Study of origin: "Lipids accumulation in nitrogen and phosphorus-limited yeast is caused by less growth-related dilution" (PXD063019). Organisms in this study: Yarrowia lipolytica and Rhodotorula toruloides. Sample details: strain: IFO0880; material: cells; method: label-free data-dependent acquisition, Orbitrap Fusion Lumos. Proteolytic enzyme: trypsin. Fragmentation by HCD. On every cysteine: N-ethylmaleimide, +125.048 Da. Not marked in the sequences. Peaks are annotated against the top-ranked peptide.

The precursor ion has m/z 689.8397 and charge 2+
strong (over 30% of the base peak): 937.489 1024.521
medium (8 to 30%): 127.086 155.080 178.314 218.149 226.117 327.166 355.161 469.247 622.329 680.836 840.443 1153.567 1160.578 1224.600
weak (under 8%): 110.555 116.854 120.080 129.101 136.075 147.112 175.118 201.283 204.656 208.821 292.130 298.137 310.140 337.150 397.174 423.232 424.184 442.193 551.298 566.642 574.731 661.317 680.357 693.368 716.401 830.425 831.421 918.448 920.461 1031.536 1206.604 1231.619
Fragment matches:
y1	175.118
y3	423.232
y4	551.298
y5	622.329
y6	693.368
y7	840.443
y8	937.489
y8²⁺	469.247
y9	1024.521
y10	1153.567
y11	1224.600
b2	155.080
b3	226.117
b4	355.161
b5	442.193
y8-NH3	920.461
y11-H2O	1206.604
b4-H2O	337.150
b5-H2O	424.184
a2	127.086
a4	327.166
p-H2O²⁺	680.836
PAE internal	298.137
Imm-F	120.080
Proposed peptides:
1) GPAESPFAAQFTR (confidence 99%)
Calculated mass: 1377.6677 Da | Matched intensity: 74% | Bond coverage: 10 of 12 | Protein match: BY PROTMAP: gi|342320239|gb|EGU12181.1| putative Leucine repeat containing protein [Rhodotorula glutinis ATCC 204091] (FGENESH: predicted gene_11.230, A0A0K3CLQ7) | Species: Rhodotorula toruloides | Order not fixed by the main ion series: G1-P2, F11-T12